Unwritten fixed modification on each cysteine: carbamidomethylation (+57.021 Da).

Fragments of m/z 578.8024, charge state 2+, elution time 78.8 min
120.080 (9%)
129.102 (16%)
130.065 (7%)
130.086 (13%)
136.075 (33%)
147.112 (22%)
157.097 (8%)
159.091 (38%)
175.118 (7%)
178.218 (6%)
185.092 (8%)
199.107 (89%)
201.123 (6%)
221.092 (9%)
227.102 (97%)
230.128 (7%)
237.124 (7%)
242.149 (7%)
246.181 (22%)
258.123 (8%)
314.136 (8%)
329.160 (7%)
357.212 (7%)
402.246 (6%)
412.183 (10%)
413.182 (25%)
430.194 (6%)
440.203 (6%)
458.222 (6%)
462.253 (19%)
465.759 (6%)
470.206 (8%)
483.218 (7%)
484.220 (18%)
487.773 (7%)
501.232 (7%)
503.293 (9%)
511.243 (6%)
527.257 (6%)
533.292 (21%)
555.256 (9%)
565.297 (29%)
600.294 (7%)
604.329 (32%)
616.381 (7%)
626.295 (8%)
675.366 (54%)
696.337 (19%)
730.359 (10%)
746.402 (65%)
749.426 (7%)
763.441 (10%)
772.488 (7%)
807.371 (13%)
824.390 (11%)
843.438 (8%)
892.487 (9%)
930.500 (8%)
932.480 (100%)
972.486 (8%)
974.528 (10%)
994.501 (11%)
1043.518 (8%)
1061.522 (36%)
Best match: YTEFLTGLGR (prob. 90%)
Modified residues: none; Formula: C53H81N13O16; Monoisotopic mass: 1155.5924 Da; Cleavages seen: 6 of 9; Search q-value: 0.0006; Organism: Homo sapiens; Measured neutral mass: 1155.590 Da
Peaks accounted for: 175.118 -> y1, 402.246 -> y4, 503.293 -> y5, 616.381 -> y6, 763.441 -> y7, 892.487 -> y8, 237.124 -> a2, 120.080 -> imm F, 136.075 -> imm Y
Likely also present: YGIQMPSFSK, 2+, precursor 579.29. Ions: 147.112 -> y1, 221.092 -> b2, 565.297 -> y5, 696.337 -> y6, 824.390 -> y7, 994.501 -> y9

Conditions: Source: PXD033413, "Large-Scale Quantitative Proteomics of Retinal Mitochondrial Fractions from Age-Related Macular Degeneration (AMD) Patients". Source organism: Homo sapiens. The enzyme used for digestion was trypsin. Acquisition was done on Orbitrap Fusion Lumos.